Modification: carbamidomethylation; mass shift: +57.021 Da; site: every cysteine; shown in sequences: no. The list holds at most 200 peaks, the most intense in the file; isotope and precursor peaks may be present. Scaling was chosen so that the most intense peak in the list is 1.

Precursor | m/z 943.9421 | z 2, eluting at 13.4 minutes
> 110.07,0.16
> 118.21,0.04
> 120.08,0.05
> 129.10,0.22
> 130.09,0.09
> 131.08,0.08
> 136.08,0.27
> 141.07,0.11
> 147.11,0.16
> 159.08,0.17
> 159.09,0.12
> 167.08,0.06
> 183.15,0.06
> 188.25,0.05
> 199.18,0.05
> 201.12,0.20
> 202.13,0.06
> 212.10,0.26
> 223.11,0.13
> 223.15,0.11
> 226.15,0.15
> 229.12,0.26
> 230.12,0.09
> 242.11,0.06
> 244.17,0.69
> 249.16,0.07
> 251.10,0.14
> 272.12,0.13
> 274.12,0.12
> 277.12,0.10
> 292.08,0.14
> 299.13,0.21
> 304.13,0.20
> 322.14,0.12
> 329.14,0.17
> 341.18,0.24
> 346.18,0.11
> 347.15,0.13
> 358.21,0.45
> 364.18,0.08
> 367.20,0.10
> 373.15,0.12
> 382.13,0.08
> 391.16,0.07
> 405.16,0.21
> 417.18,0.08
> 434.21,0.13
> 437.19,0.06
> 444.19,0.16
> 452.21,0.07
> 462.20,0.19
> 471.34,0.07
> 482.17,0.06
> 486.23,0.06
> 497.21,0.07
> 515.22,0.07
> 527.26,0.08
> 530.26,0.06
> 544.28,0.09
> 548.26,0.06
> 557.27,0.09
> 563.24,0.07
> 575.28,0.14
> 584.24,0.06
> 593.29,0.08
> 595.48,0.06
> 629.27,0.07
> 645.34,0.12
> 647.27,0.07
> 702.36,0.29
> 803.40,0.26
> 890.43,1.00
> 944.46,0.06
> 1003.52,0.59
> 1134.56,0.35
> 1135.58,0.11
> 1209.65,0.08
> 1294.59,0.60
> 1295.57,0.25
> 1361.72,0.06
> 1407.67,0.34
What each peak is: 129.10 y(1)-H2O; 130.09 y(1)-NH3; 131.08 a(2); 136.08 Imm-Y; 141.07 b(2)-H2O; 147.11 y(1); 159.08 b(2); 159.09 Imm-W; 201.12 internal IS; 202.13 internal IS iso1; 212.10 b(3)-H2O; 223.11 internal SY-CO; 226.15 y(2)-H2O; 244.17 y(2); 251.10 internal SY; 274.12 internal LC; 292.08 internal CM; 299.13 b(4)-H2O; 304.13 internal ASY-H2O; 322.14 internal ASY; 341.18 y(3)-NH3; 347.15 internal STGT; 358.21 y(3); 405.16 internal LCM; 437.19 internal YLC; 462.20 b(5)-H2O; 527.26 y(4)-NH3; 544.28 y(4); 575.28 b(6)-H2O; 593.29 b(6); 645.34 y(5); 702.36 y(6); 803.40 y(7); 890.43 y(8); 1003.52 y(9); 1134.56 y(10); 1294.59 y(11); 1407.67 y(12)
Possible sequences:
#1 GTASYLCMISTGTWNPK - near certain, 99%
Modified residues: only the fixed ones; Monoisotopic mass: 1885.8703 Da; Error: -0.3 ppm; Explained intensity: 70%; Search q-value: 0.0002; Precursor neutral mass: 1885.870 Da; Residues whose order the peaks leave open: G1-T2, A3-Y5

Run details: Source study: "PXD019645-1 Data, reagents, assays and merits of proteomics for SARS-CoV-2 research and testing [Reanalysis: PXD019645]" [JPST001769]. The proteins had been digested by trypsin. Instrument: Orbitrap Fusion Lumos.